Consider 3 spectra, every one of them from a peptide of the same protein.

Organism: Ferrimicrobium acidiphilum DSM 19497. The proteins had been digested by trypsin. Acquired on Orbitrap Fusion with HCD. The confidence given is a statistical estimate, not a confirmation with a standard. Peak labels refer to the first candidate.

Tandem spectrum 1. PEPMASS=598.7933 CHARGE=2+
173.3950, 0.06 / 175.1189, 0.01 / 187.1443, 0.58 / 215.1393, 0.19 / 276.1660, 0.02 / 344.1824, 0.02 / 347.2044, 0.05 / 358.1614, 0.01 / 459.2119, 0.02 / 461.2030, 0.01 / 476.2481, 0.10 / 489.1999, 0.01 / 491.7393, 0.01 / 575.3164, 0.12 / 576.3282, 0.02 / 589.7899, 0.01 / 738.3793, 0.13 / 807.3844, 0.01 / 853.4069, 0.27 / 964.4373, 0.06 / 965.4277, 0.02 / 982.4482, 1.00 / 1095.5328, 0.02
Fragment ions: 175.1189 = y1, 187.1443 = a2, 215.1393 = b2, 276.1660 = y2, 344.1824 = b3, 347.2044 = y3, 358.1614 = IED internal, 459.2119 = b4, 476.2481 = y4, 575.3164 = y5, 589.7899 = prec-H2O++, 738.3793 = y6, 853.4069 = y7, 964.4373 = y8-H2O, 965.4277 = y8-NH3, 982.4482 = y8, 1095.5328 = y9
Candidate: TIEDYVEATR [0.99]

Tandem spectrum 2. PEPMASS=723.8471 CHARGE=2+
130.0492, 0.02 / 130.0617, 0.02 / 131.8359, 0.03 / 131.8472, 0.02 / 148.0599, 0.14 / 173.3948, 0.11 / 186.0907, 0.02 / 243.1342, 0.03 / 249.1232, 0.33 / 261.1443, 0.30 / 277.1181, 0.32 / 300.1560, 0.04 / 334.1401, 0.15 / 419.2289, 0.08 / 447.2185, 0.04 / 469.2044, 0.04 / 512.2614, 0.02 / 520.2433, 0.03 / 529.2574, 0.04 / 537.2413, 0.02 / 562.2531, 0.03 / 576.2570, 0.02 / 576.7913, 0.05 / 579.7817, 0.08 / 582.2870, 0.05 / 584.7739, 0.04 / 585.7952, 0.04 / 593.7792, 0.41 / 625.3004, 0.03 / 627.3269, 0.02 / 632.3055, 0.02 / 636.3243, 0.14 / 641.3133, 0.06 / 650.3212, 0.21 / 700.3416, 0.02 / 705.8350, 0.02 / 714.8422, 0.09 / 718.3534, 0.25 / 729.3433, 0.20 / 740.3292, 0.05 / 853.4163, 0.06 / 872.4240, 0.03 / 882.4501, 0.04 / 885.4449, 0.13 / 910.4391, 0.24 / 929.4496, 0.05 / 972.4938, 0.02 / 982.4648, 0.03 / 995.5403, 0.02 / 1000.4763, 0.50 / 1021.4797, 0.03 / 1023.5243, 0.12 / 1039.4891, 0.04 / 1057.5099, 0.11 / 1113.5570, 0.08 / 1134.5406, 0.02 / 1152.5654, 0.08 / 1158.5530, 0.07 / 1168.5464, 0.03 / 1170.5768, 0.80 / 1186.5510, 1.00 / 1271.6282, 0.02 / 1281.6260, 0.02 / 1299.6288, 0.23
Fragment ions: 130.0492 = y1-H2O, 148.0599 = y1, 243.1342 = y2-H2O, 249.1232 = a2, 261.1443 = y2, 277.1181 = b2, 300.1560 = EGL internal, 334.1401 = b3, 469.2044 = PGGAGE internal, 529.2574 = b11++, 562.2531 = b5, 576.7913 = y12-H2O++, 584.7739 = b12-H2O++, 585.7952 = y12++, 593.7792 = b12++, 641.3133 = b13-H2O++, 650.3212 = b13++, 700.3416 = b6-H2O, 714.8422 = prec-H2O++, 718.3534 = b6, 729.3433 = y8, 872.4240 = b8, 885.4449 = y9, 929.4496 = b9, 1039.4891 = b11-H2O, 1057.5099 = b11, 1113.5570 = y11, 1152.5654 = y12-H2O, 1158.5530 = a12, 1168.5464 = b12-H2O, 1170.5768 = y12, 1186.5510 = b12, 1281.6260 = b13-H2O, 1299.6288 = b13
Candidate: FEGLDRPGGAGELE [0.99]

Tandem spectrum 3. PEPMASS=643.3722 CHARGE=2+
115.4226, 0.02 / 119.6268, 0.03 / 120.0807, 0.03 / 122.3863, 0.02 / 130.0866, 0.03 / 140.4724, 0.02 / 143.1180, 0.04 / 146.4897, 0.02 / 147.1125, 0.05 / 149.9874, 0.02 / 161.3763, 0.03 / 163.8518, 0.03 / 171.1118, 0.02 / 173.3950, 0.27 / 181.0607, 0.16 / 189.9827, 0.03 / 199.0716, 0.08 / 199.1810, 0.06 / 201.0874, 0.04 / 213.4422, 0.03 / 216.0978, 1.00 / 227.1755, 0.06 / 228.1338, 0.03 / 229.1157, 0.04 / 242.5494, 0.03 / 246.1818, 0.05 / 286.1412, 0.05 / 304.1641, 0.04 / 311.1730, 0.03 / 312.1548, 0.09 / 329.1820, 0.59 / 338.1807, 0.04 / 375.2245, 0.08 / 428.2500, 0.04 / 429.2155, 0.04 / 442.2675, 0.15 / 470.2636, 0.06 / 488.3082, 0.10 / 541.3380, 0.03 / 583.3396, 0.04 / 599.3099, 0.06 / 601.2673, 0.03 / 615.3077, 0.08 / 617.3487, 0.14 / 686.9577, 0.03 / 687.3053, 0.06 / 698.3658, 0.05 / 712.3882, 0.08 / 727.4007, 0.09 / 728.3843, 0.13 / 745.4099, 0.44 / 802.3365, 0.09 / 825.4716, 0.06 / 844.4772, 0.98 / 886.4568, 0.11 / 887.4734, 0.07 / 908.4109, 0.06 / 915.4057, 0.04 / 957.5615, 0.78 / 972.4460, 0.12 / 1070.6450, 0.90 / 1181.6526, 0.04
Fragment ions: 130.0866 = y1-NH3, 147.1125 = y1, 199.0716 = b2-NH3, 199.1810 = LL-CO internal, 216.0978 = b2, 227.1755 = LL internal, 228.1338 = VQ internal, 246.1818 = y2, 311.1730 = b3-H2O, 312.1548 = b3-NH3, 329.1820 = b3, 375.2245 = y3, 442.2675 = b4, 470.2636 = LVQE internal, 488.3082 = y4, 541.3380 = b5, 617.3487 = y5, 727.4007 = y6-H2O, 728.3843 = y6-NH3, 745.4099 = y6, 844.4772 = y7, 957.5615 = y8, 1070.6450 = y9
Candidate: SQLLVQELEVK [0.99]

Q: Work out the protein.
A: Dihydroorotate dehydrogenase (pyrDB, A0A0D8FTT5).

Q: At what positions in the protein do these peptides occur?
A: TIEDYVEATR (106-115), SQLLVQELEVK (278-288), FEGLDRPGGAGELE (304-317).

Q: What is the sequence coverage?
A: Residues covered: 35; residues in the protein: 317; coverage: 11%.